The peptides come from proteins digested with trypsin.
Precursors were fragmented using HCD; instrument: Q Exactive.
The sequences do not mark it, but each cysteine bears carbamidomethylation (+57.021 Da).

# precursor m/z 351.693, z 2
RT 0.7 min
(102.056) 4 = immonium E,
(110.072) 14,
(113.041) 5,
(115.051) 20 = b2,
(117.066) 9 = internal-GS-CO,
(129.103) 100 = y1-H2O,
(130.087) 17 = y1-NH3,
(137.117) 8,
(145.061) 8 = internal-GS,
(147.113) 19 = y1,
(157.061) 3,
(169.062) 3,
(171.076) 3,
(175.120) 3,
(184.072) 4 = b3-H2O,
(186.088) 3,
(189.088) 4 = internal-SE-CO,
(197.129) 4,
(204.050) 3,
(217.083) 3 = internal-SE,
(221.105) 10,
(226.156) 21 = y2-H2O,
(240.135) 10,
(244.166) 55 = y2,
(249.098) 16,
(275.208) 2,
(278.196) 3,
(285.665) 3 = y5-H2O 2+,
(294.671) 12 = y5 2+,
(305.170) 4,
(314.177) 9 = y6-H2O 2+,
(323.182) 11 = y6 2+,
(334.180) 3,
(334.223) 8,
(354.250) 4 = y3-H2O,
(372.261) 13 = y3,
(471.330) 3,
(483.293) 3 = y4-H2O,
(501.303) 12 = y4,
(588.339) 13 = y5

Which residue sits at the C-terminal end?
Lysine, written K.

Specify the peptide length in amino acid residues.
It has 7 residues.

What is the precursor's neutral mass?
701.371 Da, obtained as 2 × (m/z − 1.00728).

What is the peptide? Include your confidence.
GGSEKPK (firm)

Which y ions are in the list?
y1, y2, y3, y4, y5 and y6.

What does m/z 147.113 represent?
The peak at m/z 147.113 is assigned to y1, which represents the last residue (K), charge 1+.